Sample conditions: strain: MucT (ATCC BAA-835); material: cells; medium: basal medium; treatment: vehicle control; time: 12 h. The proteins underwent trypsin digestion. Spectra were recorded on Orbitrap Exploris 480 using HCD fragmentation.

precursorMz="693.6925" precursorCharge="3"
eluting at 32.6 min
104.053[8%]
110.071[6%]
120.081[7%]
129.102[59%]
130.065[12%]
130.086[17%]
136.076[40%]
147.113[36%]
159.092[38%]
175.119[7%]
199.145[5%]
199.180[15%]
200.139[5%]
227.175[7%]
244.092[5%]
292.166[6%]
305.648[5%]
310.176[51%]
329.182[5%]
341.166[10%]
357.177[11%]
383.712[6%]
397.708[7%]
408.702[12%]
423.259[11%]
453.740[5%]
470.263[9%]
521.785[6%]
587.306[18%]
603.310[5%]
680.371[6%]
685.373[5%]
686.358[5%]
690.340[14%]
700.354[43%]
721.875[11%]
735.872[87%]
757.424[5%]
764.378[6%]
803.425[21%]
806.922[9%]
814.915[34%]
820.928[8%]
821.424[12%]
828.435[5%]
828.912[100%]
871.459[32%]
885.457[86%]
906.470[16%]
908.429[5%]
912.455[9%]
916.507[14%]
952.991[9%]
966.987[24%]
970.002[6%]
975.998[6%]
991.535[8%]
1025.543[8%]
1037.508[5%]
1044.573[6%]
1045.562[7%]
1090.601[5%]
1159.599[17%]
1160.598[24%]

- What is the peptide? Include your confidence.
  SGTRREELIMPEAWLYK
Reliability: high

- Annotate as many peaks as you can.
  147.113 (y1+) | 310.176 (y2+) | 423.259 (y3+) | 680.371 (y5+) | 906.470 (y7+) | 453.740 (y7++) | 1037.508 (y8+) | 408.702 (b7++) | 521.785 (b9++) | 587.306 (b10++) | 700.354 (b12++) | 735.872 (b13++) | 828.912 (b14++) | 885.457 (b15++) | 966.987 (b16++) | 129.102 (y1-H2O+) | 130.086 (y1-NH3+) | 292.166 (y2-H2O+) | 912.455 (b8-NH3+) | 1025.543 (b9-NH3+) | 199.180 (int LI-CO) | 227.175 (int LI) | 104.053 (immonium M) | 136.076 (immonium Y) | 159.092 (immonium W)

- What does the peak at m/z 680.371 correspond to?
  At m/z 680.371 the ion is y5+, which denotes the last 5 residues (AWLYK), charge 1+.